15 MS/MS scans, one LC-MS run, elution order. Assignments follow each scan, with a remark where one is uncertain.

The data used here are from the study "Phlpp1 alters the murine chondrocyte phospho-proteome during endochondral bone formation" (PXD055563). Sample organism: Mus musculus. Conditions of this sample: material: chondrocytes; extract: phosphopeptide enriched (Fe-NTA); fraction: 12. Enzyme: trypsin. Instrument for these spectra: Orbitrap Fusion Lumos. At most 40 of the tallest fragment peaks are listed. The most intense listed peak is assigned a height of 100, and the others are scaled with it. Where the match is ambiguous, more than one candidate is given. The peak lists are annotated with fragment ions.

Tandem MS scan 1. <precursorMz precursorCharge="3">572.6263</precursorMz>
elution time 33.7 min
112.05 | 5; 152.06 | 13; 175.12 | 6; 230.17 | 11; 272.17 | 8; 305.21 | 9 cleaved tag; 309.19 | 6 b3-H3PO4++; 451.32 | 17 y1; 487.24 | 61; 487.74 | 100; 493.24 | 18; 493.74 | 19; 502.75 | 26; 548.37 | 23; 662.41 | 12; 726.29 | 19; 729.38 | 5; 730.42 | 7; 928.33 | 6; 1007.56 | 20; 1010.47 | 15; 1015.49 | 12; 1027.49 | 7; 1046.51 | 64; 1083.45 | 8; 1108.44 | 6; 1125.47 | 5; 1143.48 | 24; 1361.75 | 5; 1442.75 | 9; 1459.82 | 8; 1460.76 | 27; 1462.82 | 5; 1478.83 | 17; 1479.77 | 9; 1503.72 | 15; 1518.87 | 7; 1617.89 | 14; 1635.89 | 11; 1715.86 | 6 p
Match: [TMTpro]-SRS[Phospho]MSSSGTK[TMTpro]
Certainty: outside chance
Other contenders: [TMTpro]-S[Phospho]RSMSSSGTK[TMTpro] [outside chance]
The peaks do not settle the modification site.

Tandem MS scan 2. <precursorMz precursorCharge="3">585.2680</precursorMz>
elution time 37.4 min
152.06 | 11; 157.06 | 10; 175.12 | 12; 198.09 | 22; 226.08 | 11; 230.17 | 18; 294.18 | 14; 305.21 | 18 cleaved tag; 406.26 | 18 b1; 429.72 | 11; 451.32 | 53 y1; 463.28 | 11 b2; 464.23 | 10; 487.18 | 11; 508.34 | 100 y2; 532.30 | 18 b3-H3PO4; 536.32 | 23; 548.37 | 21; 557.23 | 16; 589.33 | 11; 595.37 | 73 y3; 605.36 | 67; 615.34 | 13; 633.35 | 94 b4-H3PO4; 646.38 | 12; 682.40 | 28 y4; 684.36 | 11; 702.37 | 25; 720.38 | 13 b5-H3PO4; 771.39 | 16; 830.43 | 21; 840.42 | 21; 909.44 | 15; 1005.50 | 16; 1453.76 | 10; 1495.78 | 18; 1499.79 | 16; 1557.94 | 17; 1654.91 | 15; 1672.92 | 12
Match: [TMTpro]-TGS[Phospho]TSS[Phospho]SSSGK[TMTpro]
Certainty: uncertain
Other contenders: [TMTpro]-TGS[Phospho]TSSS[Phospho]SSGK[TMTpro] [outside chance]; [TMTpro]-TGST[Phospho]SS[Phospho]SSSGK[TMTpro] [outside chance]
The peaks do not settle the modification site.

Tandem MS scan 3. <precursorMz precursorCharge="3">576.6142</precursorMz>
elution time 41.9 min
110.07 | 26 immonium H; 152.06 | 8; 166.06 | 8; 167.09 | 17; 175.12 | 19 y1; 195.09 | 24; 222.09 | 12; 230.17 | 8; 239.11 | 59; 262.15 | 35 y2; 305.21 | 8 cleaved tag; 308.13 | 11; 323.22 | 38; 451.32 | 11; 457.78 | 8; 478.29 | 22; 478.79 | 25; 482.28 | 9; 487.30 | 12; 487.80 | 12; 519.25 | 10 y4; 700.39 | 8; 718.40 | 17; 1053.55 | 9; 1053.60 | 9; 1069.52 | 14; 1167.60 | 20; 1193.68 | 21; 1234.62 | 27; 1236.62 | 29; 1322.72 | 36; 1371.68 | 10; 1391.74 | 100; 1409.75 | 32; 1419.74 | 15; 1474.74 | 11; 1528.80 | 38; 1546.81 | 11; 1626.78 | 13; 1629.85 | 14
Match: [TMTpro]-THSEGS[Phospho]LLQESR
Certainty: outside chance
Other contenders: [TMTpro]-THS[Phospho]EGSLLQESR [outside chance]; [TMTpro]-T[Phospho]HSEGSLLQESR [outside chance]
The peaks do not settle the modification site.
Source protein: Regulator of G-protein signaling 3 (Rgs3, Q9DC04)
Species: Mus musculus

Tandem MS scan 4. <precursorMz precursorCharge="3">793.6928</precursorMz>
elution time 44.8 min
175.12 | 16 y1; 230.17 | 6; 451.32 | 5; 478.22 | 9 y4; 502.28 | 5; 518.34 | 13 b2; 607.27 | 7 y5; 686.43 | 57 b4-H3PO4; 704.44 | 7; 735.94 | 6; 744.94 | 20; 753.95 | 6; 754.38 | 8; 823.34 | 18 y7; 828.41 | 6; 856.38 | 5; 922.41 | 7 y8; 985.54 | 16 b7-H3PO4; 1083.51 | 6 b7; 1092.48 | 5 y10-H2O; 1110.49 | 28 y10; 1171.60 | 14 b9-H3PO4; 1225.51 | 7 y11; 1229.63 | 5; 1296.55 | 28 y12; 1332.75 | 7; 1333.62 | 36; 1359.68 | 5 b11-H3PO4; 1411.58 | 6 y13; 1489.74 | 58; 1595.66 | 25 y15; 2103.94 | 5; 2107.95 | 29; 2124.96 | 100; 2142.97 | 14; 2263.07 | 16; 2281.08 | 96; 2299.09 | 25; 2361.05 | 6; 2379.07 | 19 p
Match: [TMTpro]-GRVS[Phospho]PSDADSTVSEESSER
Certainty: favoured
Other contenders: [TMTpro]-GRVSPS[Phospho]DADSTVSEESSER [outside chance]
The peaks do not settle the modification site.

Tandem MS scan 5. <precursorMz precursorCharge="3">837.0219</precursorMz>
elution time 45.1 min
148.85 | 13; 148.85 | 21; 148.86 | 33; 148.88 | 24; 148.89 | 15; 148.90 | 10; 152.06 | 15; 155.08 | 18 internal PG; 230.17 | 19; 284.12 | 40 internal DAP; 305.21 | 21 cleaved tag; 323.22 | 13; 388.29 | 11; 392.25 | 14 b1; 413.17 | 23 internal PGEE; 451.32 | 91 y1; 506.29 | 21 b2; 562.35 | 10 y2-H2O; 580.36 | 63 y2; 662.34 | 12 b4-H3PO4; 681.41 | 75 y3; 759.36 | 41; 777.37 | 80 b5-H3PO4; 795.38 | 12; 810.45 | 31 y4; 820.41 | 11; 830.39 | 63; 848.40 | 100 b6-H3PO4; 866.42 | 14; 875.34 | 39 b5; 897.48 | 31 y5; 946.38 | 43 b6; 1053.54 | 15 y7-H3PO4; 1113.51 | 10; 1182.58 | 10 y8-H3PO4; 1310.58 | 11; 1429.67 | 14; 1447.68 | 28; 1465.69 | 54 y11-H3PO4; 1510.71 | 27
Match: [TMTpro]-SNS[Phospho]SDAPGEESS[Phospho]SETEK[TMTpro]
Certainty: outside chance
Other contenders: [TMTpro]-SNS[Phospho]SDAPGEES[Phospho]SSETEK[TMTpro] [outside chance]; [TMTpro]-SNSS[Phospho]DAPGEESS[Phospho]SETEK[TMTpro] [outside chance]; [TMTpro]-SNSS[Phospho]DAPGEES[Phospho]SSETEK[TMTpro] [outside chance]
The peaks do not settle the modification site.
Source protein: Nucleolar RNA helicase 2 (Ddx21, Q9JIK5)
Species: Mus musculus

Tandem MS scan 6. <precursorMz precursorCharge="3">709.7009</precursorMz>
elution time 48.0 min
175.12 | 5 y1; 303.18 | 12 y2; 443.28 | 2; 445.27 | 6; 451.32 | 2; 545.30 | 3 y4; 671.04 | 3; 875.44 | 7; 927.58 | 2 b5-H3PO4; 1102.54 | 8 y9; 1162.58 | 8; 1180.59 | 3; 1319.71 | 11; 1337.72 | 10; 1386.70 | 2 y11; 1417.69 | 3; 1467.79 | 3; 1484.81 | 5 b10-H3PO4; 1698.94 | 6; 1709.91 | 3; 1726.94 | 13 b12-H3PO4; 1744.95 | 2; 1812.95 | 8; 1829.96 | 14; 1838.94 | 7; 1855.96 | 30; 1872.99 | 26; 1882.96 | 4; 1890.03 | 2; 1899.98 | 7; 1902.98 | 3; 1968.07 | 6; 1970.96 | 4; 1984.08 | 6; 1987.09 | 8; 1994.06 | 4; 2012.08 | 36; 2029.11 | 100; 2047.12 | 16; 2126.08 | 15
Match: [TMTpro]-RLS[Phospho]QRPTTEELEQR
Certainty: probable
Modifications: a TMTpro tag on the N-terminus and phosphorylation on S3
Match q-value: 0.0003
Source protein: Phosphatase and actin regulator (Phactr2, Q91VK6)
Species: Mus musculus
Order taken from the database: R1-S3, Q4-R5, P6-E10, L11-E12

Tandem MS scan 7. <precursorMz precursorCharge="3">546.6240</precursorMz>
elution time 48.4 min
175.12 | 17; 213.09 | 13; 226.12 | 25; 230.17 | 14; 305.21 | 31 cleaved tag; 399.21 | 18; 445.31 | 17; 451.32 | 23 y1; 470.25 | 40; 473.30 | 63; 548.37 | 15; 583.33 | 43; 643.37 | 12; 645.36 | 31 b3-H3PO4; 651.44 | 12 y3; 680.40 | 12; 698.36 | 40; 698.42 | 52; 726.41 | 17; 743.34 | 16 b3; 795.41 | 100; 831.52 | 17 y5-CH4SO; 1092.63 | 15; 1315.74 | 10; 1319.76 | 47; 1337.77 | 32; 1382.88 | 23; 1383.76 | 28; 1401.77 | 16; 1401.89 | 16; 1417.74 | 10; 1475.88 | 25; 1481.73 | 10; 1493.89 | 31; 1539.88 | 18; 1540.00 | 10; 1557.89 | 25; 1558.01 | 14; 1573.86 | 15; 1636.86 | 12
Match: [TMTpro]-DRS[Phospho]PM[Oxidation]SLK[TMTpro]
Certainty: probable
Modifications: a TMTpro tag on the N-terminus, phosphorylation on S3, oxidation on M5 and a TMTpro tag on K8
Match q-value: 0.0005
Source protein: G2 and S phase-expressed protein 1 (Gtse1, Q8R080)
Species: Mus musculus
Order taken from the database: D1-S3, P4-M5, S6-L7

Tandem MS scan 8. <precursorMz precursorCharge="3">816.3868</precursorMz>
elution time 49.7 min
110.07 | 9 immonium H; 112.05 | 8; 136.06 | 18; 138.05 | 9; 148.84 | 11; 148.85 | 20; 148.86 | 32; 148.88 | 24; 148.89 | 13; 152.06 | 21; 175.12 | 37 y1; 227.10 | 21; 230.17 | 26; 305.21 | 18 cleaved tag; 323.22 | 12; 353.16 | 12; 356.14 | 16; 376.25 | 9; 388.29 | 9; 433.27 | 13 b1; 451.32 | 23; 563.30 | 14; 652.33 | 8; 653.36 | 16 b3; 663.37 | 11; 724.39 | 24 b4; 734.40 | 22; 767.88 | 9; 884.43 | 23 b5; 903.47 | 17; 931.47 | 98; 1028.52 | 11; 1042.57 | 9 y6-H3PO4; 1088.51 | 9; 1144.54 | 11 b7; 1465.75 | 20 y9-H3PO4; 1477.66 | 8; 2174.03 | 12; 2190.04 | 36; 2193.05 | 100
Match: [TMTpro]-QGYAC[Carbamidomethyl]PYYHNS[Phospho]K[TMTpro]DR
Certainty: secure
Modifications: a TMTpro tag on the N-terminus, carbamidomethylation on C5, phosphorylation on S11 and a TMTpro tag on K12
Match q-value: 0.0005
Source protein: RING finger protein unkempt homolog (Unk, Q8BL48)
Species: Mus musculus
Order taken from the database: G2-Y3, P6-Y7, Y8-D13

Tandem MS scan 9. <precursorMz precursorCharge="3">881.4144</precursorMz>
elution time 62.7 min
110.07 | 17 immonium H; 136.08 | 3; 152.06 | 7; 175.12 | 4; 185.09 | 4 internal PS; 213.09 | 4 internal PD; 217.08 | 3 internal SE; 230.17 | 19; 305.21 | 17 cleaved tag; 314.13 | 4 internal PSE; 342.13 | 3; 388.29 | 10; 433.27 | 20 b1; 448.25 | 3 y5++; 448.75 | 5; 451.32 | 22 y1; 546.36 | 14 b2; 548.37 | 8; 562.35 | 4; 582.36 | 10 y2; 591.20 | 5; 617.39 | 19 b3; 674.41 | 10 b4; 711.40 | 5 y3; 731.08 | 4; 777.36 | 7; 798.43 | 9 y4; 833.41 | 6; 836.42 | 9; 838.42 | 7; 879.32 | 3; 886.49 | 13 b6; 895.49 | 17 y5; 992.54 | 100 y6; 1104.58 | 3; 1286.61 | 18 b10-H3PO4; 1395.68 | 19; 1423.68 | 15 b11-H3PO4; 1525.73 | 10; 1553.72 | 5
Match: [TMTpro]-QIAGPDSES[Phospho]DHEPPSEMK[TMTpro]
Certainty: uncertain
Other contenders: [TMTpro]-QIAGPDS[Phospho]ESDHEPPSEMK[TMTpro] [uncertain]
The peaks do not settle the modification site.
Source protein: Non-SMC condensin I complex, subunit G (Ncapg, E9PWG6)
Species: Mus musculus

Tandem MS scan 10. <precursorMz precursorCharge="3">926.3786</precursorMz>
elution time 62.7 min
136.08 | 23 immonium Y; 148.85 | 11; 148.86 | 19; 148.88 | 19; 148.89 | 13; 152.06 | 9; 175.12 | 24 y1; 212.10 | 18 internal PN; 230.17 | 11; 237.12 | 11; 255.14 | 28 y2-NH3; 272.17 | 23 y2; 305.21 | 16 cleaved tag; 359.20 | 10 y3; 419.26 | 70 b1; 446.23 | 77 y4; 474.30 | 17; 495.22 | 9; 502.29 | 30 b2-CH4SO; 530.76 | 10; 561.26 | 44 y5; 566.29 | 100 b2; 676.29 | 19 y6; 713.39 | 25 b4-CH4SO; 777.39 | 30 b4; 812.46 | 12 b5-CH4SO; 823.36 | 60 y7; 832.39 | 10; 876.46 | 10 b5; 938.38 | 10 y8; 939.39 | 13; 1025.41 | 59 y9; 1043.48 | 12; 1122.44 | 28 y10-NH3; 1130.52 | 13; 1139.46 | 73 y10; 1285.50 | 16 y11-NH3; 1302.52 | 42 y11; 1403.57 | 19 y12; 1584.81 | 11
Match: [TMTpro]-NM[Oxidation]PNVS[Phospho]DSETYNSDFDDSSPR
Certainty: probable
Modifications: a TMTpro tag on the N-terminus, oxidation on M2 and phosphorylation on S6
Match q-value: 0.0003
Source protein: Deoxynucleotidyltransferase terminal-interacting protein 2 (Dnttip2, Q8R2M2)
Species: Mus musculus
Order taken from the database: P3-N4, S6-E9

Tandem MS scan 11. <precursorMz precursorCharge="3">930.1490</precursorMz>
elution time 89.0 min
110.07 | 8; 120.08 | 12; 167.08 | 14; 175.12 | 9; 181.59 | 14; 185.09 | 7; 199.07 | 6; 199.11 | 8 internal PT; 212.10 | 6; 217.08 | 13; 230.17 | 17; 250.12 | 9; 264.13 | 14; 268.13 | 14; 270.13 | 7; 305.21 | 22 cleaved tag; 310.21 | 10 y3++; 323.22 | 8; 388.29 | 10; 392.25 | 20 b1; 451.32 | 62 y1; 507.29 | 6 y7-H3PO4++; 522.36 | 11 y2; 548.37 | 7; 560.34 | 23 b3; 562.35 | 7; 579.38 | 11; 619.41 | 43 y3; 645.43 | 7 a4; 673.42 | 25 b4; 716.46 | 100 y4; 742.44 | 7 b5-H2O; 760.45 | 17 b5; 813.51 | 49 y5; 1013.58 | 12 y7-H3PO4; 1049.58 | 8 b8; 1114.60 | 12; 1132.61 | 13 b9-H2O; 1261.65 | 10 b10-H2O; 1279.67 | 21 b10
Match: [TMTpro]-SPALSSTTTEPTSLMS[Phospho]PPPAK[TMTpro]
Certainty: secure
Modifications: a TMTpro tag on the N-terminus, phosphorylation on S16 and a TMTpro tag on K21
Source protein: Ubiquitin carboxyl-terminal hydrolase 36 (Usp36, B1AQJ2)
Species: Mus musculus
Order taken from the database: P2-A3, S6-T8, T9-E10, P11-S16

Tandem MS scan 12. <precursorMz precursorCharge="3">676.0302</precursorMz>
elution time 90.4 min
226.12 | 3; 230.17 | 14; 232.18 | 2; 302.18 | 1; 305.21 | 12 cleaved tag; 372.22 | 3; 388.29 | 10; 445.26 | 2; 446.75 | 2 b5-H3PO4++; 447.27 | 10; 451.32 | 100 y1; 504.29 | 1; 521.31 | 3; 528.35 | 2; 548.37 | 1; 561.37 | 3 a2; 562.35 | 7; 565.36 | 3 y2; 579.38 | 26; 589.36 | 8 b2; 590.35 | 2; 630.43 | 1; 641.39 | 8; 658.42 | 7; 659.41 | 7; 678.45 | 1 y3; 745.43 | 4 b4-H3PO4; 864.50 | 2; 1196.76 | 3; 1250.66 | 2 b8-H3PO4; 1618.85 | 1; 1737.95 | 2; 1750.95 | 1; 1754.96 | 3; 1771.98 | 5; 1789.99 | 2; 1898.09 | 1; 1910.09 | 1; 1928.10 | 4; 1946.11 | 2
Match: [TMTpro]-RQSS[Phospho]FPFNLNK[TMTpro]
Certainty: favoured
Other contenders: [TMTpro]-RQS[Phospho]SFPFNLNK[TMTpro] [outside chance]
The peaks do not settle the modification site.
Source protein: Serine/threonine-protein phosphatase 2A 56 kDa regulatory subunit (Ppp2r5d, Q7TNL5)
Species: Mus musculus

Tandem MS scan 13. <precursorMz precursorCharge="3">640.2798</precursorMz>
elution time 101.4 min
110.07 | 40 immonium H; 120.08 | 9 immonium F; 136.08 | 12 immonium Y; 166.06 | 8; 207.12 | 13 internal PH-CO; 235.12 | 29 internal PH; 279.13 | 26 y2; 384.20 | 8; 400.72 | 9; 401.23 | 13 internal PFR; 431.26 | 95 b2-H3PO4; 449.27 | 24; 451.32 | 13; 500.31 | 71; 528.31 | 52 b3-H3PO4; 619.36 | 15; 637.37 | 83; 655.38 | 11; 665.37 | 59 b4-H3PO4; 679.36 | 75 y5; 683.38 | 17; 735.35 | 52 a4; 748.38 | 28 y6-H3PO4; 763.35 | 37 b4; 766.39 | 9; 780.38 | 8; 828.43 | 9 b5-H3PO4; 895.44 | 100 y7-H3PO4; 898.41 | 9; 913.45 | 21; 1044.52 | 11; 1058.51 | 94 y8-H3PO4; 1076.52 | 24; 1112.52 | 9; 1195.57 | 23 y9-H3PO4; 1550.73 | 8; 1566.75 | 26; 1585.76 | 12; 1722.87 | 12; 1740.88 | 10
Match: [TMTpro]-GS[Phospho]PHYFS[Phospho]PFRPY
Certainty: secure
Modifications: a TMTpro tag on the N-terminus, phosphorylation on S2 and phosphorylation on S7
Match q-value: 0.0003
Source protein: Serine/arginine-rich splicing factor 9 (Srsf9, Q9D0B0)
Species: Mus musculus
Order taken from the database: G1-H4, Y5-S7, P8-R10, P11-Y12

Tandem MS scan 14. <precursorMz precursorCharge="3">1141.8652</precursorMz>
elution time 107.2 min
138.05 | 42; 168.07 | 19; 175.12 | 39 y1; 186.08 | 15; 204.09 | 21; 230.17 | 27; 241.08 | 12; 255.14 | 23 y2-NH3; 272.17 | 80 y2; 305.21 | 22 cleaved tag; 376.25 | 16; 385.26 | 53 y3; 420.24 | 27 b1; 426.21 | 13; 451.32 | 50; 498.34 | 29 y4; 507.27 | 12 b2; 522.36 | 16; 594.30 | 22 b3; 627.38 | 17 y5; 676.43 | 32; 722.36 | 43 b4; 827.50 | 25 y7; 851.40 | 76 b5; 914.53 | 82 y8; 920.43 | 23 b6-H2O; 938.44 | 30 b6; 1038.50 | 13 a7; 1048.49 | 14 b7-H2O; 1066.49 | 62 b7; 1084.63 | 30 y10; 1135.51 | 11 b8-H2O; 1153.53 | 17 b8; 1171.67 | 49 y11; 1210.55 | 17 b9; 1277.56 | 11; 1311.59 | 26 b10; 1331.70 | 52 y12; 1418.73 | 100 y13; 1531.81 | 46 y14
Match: [TMTpro]-DSSQESQSGTVS[Phospho]DAELSC[Carbamidomethyl]SGISSLEILPR
Certainty: probable
Modifications: a TMTpro tag on the N-terminus, phosphorylation on S12 and carbamidomethylation on C18
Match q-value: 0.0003
Source protein: Deoxynucleotidyltransferase terminal-interacting protein 2 (Dnttip2, Q8R2M2)
Species: Mus musculus
Order taken from the database: V11-E15, G20-I21, S23-L24

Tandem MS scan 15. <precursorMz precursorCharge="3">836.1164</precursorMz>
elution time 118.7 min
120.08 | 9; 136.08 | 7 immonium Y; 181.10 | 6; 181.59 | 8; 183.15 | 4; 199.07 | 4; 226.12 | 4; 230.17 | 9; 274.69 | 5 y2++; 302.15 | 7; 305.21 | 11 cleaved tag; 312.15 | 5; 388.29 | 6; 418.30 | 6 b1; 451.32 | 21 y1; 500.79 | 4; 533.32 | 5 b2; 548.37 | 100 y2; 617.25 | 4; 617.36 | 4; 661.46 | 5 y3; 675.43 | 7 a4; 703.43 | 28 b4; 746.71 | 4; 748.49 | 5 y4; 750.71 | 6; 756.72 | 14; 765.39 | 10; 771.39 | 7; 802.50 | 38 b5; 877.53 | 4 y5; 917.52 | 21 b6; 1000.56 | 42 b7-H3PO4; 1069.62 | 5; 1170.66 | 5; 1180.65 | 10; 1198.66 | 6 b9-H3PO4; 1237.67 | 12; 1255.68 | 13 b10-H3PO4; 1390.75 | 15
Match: [TMTpro]-LDGLVDT[Phospho]PTGYIESLPK[TMTpro]
Certainty: secure
Modifications: a TMTpro tag on the N-terminus, phosphorylation on T7 and a TMTpro tag on K17
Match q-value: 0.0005
Source protein: Nucleosome assembly protein 1-like 1 (Nap1l1, P28656)
Species: Mus musculus
Order taken from the database: G3-L4, T7-I12